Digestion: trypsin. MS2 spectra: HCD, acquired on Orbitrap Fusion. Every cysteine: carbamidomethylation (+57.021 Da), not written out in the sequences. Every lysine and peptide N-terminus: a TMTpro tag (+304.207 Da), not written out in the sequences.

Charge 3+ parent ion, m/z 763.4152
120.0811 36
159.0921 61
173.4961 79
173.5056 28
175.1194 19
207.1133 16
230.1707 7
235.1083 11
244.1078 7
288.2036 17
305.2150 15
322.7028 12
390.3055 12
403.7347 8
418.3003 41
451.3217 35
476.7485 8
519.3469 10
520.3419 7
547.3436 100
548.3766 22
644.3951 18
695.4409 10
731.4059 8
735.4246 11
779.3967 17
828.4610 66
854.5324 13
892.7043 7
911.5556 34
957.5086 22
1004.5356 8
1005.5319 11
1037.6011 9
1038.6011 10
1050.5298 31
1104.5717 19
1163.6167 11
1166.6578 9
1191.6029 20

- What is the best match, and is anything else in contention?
  IEPPLGWSFEPTNVELR - 99%

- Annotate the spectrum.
  y1 = 175.1194, y2 = 288.2036, y6 = 731.4059, y7 = 828.4610, y8 = 957.5086, y9 = 1104.5717, y10 = 1191.6029, b1 = 418.3003, b2 = 547.3436, b3 = 644.3951, b5 = 854.5324, b6 = 911.5556, b8-H2O = 1166.6578, a1 = 390.3055, a2 = 519.3469, internal-SF-CO = 207.1133, internal-SF = 235.1083, internal-GW = 244.1078, imm. F = 120.0811, imm. W = 159.0921, whole tag = 305.2150

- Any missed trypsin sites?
  No site was missed.